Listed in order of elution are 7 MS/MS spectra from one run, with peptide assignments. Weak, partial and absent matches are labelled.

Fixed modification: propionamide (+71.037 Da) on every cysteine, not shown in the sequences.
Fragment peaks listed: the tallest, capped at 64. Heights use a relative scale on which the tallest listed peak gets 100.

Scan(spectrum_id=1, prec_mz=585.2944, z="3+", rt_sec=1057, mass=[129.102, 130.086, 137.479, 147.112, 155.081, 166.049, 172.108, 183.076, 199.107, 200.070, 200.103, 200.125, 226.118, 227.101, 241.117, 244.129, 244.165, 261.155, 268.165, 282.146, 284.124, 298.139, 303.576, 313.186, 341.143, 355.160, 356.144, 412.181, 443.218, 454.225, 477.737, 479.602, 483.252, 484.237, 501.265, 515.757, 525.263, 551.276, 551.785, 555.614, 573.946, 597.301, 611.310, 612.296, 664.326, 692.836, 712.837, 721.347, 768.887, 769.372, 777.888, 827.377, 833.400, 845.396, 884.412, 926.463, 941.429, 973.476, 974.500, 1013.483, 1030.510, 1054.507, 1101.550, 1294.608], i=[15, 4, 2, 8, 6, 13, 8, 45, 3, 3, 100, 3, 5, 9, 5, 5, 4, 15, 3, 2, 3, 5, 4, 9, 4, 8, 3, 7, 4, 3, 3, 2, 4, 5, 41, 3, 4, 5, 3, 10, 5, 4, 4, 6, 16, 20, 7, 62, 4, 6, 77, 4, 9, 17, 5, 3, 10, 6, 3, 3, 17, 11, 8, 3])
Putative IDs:
1) AQLGGPEAGKSEQPE(+14.02)NK [very likely]
Mass error: -1.6 ppm
Organism: Bos taurus
Order not shown by the fragments: A1-Q2, P6-E7, G9-K10, S11-Q13, P14-E15
Fragment matches: {"129.102": "y1-H2O", "130.086": "y1-NH3", "147.112": "y1", "155.081": "internal-GP", "172.108": "a2", "183.076": "b2-NH3", "199.107": "internal-PE-CO", "200.103": "b2", "226.118": "internal-QP", "227.101": "internal-PE", "241.117": "internal-PE(+14.02)", "244.129": "y2-NH3", "261.155": "y2", "284.124": "internal-GPE", "298.139": "internal-PEA", "313.186": "b3", "341.143": "internal-GGPE", "355.160": "internal-EQP", "483.252": "y4-H2O", "484.237": "y4-NH3", "501.265": "y4", "515.757": "y9++", "551.276": "y10++", "611.310": "y5-H2O", "612.296": "y5-NH3", "664.326": "y12++", "692.836": "y13++", "712.837": "y14-NH3++", "721.347": "y14++", "768.887": "y15-H2O++", "769.372": "y15-NH3++", "777.888": "y15++", "833.400": "y16-NH3++", "845.396": "y7", "1013.483": "y9-NH3", "1030.510": "y9", "1101.550": "y10"}

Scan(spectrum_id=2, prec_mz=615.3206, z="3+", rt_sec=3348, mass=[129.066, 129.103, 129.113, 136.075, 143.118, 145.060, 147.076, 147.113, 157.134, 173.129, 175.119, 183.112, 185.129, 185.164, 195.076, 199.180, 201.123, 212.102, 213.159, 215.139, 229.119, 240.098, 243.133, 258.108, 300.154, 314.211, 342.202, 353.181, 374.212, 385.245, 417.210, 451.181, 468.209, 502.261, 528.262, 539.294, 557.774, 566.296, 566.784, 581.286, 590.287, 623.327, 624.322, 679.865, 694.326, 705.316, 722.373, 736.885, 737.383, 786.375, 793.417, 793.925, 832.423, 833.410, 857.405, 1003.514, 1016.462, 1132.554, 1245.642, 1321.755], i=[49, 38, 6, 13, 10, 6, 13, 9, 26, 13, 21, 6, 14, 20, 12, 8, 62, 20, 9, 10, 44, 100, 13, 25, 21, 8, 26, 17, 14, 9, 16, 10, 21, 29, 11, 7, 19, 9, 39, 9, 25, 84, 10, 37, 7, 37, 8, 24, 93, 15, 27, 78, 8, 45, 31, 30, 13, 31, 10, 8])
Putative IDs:
1) EQIDIIEGIKDSQ(+0.98)AQR [very likely]
Mass error: +4.1 ppm
Order not shown by the fragments: E1-Q2, G8-I9, S12-Q13, A14-Q15
Fragment matches: {"129.113": "immonium R", "175.119": "y1", "201.123": "internal-ID-CO", "215.139": "internal-IE-CO", "229.119": "internal-ID", "240.098": "b2-H2O", "243.133": "internal-IE", "258.108": "b2", "300.154": "internal-IEG", "342.202": "internal-IDI", "353.181": "b3-H2O", "374.212": "y3", "417.210": "y7++", "468.209": "b4-H2O", "502.261": "y9++", "557.774": "y10-H2O++", "566.784": "y10++", "581.286": "b5-H2O", "590.287": "y5", "623.327": "y11++", "679.865": "y12++", "705.316": "y6", "737.383": "y13++", "793.925": "y14++", "833.410": "y7", "1003.514": "y9", "1132.554": "y10", "1245.642": "y11"}

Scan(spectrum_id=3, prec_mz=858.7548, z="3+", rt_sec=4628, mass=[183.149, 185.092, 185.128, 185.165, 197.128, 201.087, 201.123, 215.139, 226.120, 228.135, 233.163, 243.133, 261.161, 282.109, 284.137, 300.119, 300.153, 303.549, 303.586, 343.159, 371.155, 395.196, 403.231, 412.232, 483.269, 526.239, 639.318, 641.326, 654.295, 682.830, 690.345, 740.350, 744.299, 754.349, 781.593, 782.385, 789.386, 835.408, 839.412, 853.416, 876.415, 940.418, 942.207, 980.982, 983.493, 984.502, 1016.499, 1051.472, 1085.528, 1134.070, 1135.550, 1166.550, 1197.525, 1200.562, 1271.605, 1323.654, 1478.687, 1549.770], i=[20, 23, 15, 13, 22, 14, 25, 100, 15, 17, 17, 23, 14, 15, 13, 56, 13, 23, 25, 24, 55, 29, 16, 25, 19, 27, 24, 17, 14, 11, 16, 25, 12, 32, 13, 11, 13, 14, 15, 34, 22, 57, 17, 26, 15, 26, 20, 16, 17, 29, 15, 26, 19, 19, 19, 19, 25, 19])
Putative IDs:
1) EIPSDAPWKAPLAEQWDLMTM(+15.99)K selected as M+1 [very likely]
Organism: Bos taurus
Order not shown by the fragments: E1-I2, P3-D5, P7-W8, K9-A10, P11-A13, E14-Q15, T20-K22
Fragment matches: {"215.139": "a2", "243.133": "b2", "282.109": "internal-PSD-H2O", "300.119": "internal-PSD", "371.155": "internal-PSDA", "395.196": "y3", "412.232": "internal-PWK", "483.269": "internal-APWK", "526.239": "y4", "639.318": "y5", "690.345": "y6-CH4SO", "754.349": "y6", "839.412": "y14++", "940.418": "y7", "980.982": "y16++", "984.502": "y17-CH4SO++", "1016.499": "y17++", "1051.472": "y8-NH3", "1197.525": "y9", "1478.687": "y12"}

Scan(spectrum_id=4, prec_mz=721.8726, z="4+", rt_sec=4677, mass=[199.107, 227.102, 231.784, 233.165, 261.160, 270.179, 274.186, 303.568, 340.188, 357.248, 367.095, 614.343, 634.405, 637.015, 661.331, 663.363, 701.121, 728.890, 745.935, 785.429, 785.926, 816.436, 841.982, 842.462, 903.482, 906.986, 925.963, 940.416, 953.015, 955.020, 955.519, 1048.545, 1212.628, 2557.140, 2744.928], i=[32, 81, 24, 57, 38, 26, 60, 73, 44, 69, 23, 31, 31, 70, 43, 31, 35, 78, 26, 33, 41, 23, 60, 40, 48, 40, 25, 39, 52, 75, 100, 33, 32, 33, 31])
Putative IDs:
1) TLNFNAEGEPELLMLANW(+31.99)RPAQPLK [long shot]
Fragment matches: {"340.188": "internal-PEL", "357.248": "y3", "637.015": "y16+++", "661.331": "b6", "663.363": "y11++", "728.890": "y12++", "785.429": "y13++", "785.926": "y13++ isotope", "841.982": "y14++", "955.020": "y16++", "955.519": "y16++ isotope", "1212.628": "y10"}

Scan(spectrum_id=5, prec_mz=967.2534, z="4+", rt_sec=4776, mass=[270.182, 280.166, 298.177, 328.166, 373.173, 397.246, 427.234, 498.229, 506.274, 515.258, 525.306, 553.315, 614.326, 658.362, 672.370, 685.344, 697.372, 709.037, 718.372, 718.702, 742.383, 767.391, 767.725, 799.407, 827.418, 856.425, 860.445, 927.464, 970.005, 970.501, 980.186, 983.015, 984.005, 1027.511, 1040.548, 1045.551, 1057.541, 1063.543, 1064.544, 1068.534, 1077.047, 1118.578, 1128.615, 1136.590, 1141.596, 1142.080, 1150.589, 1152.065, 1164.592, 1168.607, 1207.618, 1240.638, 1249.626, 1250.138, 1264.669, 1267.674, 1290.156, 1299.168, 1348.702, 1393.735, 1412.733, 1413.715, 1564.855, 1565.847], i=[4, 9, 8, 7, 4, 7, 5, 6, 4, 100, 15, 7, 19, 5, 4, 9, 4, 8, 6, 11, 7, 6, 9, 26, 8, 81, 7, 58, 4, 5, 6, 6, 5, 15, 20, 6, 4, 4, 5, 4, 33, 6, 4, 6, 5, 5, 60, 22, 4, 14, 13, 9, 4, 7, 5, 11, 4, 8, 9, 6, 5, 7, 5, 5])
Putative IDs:
1) WPGVLPAGHVIHEPTSLM(+15.99)DVFPTVVQLAGGQVPQDR selected as M+2 [very likely]
Organism: Bos taurus
Order not shown by the fragments: W1-L5, P6-E13, P14-M18, P22-T23, P33-R36
Fragment matches: {"270.182": "internal-GVL", "280.166": "internal-PTV-H2O", "298.177": "internal-PTV", "397.246": "internal-PTVV", "498.229": "y4-NH3", "515.258": "y4", "525.306": "internal-PTVVQ", "553.315": "b5", "614.326": "y5", "685.344": "b19+++", "697.372": "b13++", "718.372": "b20+++", "718.702": "b20+++ isotope", "742.383": "y6", "767.391": "b21+++", "767.725": "b21+++ isotope", "799.407": "y7", "856.425": "y8", "927.464": "y9", "970.005": "b18++", "970.501": "b18++ isotope", "1027.511": "b19++", "1040.548": "y10", "1077.047": "b20++", "1150.589": "b21++", "1168.607": "y11", "1240.638": "b23-H2O++", "1249.626": "b23++", "1250.138": "b23++ isotope", "1267.674": "y12", "1290.156": "b24-H2O++", "1299.168": "b24++", "1348.702": "b25++", "1393.735": "b13", "1412.733": "b26++", "1564.855": "y15", "1565.847": "y15 isotope"}

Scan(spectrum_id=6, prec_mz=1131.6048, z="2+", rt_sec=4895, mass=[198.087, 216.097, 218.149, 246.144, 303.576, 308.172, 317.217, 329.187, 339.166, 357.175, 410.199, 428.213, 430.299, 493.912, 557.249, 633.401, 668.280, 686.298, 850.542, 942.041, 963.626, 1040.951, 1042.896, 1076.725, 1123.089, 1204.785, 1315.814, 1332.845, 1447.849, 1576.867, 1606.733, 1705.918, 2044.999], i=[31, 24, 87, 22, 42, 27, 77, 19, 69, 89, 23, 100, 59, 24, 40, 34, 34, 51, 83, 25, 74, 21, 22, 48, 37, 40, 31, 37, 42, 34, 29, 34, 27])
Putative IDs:
1) (+27.99)-ISQAEEEDQQLLGHLLLVAK [very likely]
Mass error: +2.1 ppm
Organism: Bos taurus
Order not shown by the fragments: I1-Q3, G13-H14, A19-K20
Fragment matches: {"198.087": "internal-SQ-H2O", "216.097": "internal-SQ", "218.149": "y2", "308.172": "internal-LGH", "317.217": "y3", "329.187": "a3", "339.166": "b3-H2O", "357.175": "b3", "410.199": "b4-H2O", "428.213": "b4", "430.299": "y4", "557.249": "b5", "668.280": "b6-H2O", "686.298": "b6", "850.542": "y8", "963.626": "y9", "1076.725": "y10", "1123.089": "parent-NH3++", "1204.785": "y11", "1315.814": "y12-NH3", "1332.845": "y12", "1447.849": "y13", "1606.733": "b14", "1705.918": "y15"}

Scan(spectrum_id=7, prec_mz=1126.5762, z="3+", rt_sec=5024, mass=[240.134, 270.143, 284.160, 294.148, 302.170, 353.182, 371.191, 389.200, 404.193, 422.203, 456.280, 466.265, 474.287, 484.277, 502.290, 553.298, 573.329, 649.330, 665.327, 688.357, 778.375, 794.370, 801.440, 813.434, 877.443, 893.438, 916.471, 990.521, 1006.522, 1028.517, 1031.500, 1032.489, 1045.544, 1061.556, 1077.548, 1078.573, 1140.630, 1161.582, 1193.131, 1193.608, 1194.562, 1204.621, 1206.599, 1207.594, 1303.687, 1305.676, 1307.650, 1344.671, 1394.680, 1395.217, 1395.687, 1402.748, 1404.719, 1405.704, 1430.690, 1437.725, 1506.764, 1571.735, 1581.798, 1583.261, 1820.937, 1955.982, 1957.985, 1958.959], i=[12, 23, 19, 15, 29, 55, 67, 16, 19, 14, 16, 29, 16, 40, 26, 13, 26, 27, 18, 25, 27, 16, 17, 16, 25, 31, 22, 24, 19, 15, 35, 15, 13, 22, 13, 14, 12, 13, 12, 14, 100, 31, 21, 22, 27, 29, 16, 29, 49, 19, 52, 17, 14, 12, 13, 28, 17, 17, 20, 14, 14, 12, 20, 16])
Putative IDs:
1) TLSSISTSTDAASVVHSTDLVVEAIVENLQM(+31.99)K [very likely]
Mass error: +4.4 ppm
Organism: Bos taurus
Order not shown by the fragments: T1-S3, S8-D10, A11-S13, S17-L20, N28-K32
Fragment matches: {"284.160": "b3-H2O", "302.170": "b3", "371.191": "b4-H2O", "389.200": "b4", "484.277": "b5-H2O", "502.290": "b5", "665.327": "y5", "794.370": "y6", "893.438": "y7", "1006.522": "y8", "1077.548": "y9", "1078.573": "y19++", "1193.131": "y22++", "1206.599": "y10", "1207.594": "y10 isotope", "1305.676": "y11", "1344.671": "y25++", "1395.217": "y26++", "1404.719": "y12", "1405.704": "b28-NH3++", "1820.937": "y16", "1955.982": "b20-H2O", "1957.985": "y17"}

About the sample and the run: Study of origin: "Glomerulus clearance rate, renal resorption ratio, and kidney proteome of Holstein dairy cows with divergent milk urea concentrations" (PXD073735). Origin (species): Bos taurus. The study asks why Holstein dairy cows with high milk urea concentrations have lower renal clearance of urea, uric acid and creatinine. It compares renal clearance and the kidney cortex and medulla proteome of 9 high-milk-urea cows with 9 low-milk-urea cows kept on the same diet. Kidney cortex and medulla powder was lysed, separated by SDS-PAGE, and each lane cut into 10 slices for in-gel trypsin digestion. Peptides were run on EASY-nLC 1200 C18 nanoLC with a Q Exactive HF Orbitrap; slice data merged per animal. Sample conditions: strain: German Holstein; material: kidney cortex and medulla; medium: total mixed ration, 15% crude protein. The proteins were cleaved with trypsin. Instrument of acquisition: Q Exactive HF.